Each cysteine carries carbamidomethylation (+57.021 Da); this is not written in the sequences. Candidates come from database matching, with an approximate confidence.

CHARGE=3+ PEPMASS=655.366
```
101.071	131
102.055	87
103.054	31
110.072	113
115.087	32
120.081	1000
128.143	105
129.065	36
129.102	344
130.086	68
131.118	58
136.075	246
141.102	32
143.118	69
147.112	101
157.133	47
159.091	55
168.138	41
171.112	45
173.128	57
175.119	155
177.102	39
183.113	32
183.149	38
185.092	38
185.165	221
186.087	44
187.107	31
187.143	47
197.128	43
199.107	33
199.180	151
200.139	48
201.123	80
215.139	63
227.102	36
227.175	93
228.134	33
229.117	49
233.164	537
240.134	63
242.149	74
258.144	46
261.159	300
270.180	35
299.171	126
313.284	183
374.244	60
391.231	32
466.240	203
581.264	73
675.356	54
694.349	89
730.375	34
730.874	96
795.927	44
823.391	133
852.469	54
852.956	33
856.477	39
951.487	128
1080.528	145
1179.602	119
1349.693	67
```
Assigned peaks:
* 101.07 = imm Q
* 102.06 = imm E
* 120.08 = imm F
* 136.08 = imm Y
* 143.12 = internal-GL-CO
* 171.11 = internal-GL
* 175.12 = y1
* 186.09 = internal-QG
* 199.18 = internal-LL-CO
* 201.12 = internal-VE-CO
* 227.18 = internal-LL
* 229.12 = internal-VE
* 233.16 = a2
* 240.13 = internal-EK-H2O
* 242.15 = internal-LQ
* 258.14 = internal-EK
* 261.16 = b2
* 270.18 = internal-GLV
* 299.17 = internal-LQG
* 374.24 = b3
* 466.24 = y3
* 581.26 = y4
* 675.36 = y11^2
* 694.35 = y5
* 730.38 = y12-H2O^2
* 730.87 = y12-NH3^2
* 795.93 = y13^2
* 823.39 = y6
* 852.47 = y14^2
* 951.49 = y7
* 1080.53 = y8
* 1179.60 = y9
* 1349.69 = y11
Putative peptide: FLLLQGLVEKEIDYQR
Confidence: 0.99
From protein: U3 small nucleolar RNA-associated protein 15 homolog (UTP15, Q8TED0) | Measured neutral mass: 1963.076 Da | Order not shown by the fragments: F1-L2, L4-Q5, G6-L7, Y14-Q15

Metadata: Sample species: Homo sapiens. The sample: material: peripheral blood mononuclear cells; treatment: untreated control; extract: nuclear proteins; method: Q Exactive LC-MS/MS. Peptides were generated by digestion with trypsin. Tandem mass spectra were obtained by HCD.